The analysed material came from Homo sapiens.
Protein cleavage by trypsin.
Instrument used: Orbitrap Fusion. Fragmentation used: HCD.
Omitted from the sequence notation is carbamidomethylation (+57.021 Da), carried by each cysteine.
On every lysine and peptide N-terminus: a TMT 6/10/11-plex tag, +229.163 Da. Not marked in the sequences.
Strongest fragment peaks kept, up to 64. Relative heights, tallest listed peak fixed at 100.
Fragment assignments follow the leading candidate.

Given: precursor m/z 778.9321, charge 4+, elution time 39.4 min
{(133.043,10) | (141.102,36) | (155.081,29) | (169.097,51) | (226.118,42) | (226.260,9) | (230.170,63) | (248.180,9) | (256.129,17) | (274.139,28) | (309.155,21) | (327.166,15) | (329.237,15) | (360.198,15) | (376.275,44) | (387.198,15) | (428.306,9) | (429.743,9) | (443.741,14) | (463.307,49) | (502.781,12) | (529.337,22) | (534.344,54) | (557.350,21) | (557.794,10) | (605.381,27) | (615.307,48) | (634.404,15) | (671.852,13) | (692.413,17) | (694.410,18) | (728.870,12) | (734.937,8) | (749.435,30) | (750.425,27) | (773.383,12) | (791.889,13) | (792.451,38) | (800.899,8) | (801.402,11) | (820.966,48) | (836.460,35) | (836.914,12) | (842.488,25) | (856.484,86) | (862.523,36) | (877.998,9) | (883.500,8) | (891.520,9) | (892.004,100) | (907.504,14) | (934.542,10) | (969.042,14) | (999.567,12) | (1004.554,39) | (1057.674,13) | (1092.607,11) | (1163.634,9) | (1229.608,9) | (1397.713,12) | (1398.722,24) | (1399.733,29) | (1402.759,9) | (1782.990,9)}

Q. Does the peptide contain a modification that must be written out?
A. No reportable modification.

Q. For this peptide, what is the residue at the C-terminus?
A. Lysine, written K.

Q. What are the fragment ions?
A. 141.102 (int(AP-CO)) | 155.081 (int(PG)) | 169.097 (int(AP)) | 226.118 (int(APG)) | 230.170 (intact tag) | 256.129 (int(PAS)) | 327.166 (int(PGAT)) | 376.275 (y1) | 463.307 (y2) | 502.781 (y9(2+)) | 529.337 (b5(2+)) | 534.344 (y3) | 605.381 (y4) | 634.404 (b7(2+)) | 692.413 (y5) | 734.937 (b9(2+)) | 749.435 (y6) | 792.451 (b10(2+)) | 820.966 (b11(2+)) | 836.460 (y7) | 856.484 (b12(2+)) | 892.004 (b13(2+)) | 907.504 (y8) | 969.042 (b15(2+)) | 1004.554 (y9) | 1782.990 (b13)

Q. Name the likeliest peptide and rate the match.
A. ELVKEPLSNDGAAPGATPASGSAASK
Reliability: 0.99
Not ruled out: nothing close